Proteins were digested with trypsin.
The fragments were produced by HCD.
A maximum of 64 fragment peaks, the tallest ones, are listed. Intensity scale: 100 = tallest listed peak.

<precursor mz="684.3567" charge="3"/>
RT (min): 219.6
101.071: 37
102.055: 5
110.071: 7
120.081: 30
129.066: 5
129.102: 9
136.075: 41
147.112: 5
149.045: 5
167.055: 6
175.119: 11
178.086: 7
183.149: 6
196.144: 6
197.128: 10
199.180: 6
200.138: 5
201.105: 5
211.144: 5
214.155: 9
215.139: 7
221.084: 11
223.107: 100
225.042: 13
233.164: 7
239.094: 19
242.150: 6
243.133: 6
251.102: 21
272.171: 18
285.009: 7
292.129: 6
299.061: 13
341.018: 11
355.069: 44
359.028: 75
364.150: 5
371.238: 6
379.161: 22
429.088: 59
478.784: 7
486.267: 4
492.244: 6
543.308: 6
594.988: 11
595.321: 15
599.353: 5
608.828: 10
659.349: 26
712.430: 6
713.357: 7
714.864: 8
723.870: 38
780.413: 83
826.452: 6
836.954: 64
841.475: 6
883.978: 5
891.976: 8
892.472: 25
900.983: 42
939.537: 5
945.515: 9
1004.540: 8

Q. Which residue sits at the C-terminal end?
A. Arginine [R].

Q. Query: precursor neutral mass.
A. 2050.048 Da, which is the difference m/z − 1.00728 multiplied by 3.

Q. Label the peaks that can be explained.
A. 175.119 y1, 272.171 y2, 478.784 y8 2+, 543.308 y9 2+, 608.828 y10 2+, 659.349 y11 2+, 723.870 y12 2+, 780.413 y13 2+, 836.954 y14 2+, 900.983 y15 2+, 251.102 b2, 379.161 b3, 492.244 b4, 826.452 y7-NH3, 939.537 y8-NH3, 714.864 y12-H2O 2+, 891.976 y15-H2O 2+, 892.472 y15-NH3 2+, 223.107 a2, 214.155 QI-CO internal, 215.139 LE-CO internal, 242.150 QI internal, 243.133 LE internal, 292.129 YQ internal, 101.071 immonium Q, 102.055 immonium E, 136.075 immonium Y

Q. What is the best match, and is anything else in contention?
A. SYQILETMELLSQSRPR (confident, 99%)